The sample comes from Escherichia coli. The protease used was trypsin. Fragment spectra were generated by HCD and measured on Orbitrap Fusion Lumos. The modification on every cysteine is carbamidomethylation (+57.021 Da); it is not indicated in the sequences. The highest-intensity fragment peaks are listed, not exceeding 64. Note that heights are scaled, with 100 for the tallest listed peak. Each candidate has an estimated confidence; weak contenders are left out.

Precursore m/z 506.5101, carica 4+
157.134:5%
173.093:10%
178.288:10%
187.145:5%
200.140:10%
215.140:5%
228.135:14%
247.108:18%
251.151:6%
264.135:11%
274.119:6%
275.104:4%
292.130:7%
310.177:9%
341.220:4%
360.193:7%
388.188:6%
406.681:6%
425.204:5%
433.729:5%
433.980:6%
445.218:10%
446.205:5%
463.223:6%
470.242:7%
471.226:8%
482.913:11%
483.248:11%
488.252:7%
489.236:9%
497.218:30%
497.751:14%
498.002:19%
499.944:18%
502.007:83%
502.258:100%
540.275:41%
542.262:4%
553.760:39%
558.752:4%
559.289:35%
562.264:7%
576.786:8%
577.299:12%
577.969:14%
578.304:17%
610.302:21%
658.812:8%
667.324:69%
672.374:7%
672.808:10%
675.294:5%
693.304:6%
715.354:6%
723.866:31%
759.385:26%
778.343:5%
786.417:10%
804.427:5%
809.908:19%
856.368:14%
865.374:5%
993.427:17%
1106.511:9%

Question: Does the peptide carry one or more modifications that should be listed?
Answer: No reportable modification.

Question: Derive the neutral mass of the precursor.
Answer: With 1.00728 as the proton mass, (m/z − 1.00728) × 4 = 2022.011 Da.

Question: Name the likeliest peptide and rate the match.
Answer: QYITALNIIHYMHDKY [0.99]

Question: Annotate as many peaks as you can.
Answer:
173.093,int. TA
187.145,int. IT-CO
200.140,int. LN-CO
215.140,int. IT
228.135,int. LN
251.151,int. IH
264.135,a2
274.119,b2-H2O
275.104,b2-NH3
292.130,b2
310.177,y2
341.220,int. LNI
388.188,b3-NH3
425.204,y3
433.729,y14^4
433.980,y14^4+i
445.218,y10^3
482.913,y11^3
483.248,y11^3+i
488.252,b4-H2O
489.236,b4-NH3
497.218,y7^2
502.007,p-H2O^4
502.258,p-NH3^4
540.275,y13^3
553.760,y8^2
559.289,b5-H2O
562.264,y4
577.299,b5
577.969,y14^3
578.304,y14^3+i
610.302,y9^2
658.812,y10-NH3^2
667.324,y10^2
672.374,b6-H2O
675.294,y5-H2O
693.304,y5
715.354,y11-NH3^2
723.866,y11^2
759.385,y12^2
786.417,b7-H2O
804.427,b7
809.908,y13^2
856.368,y6
993.427,y7
1106.511,y8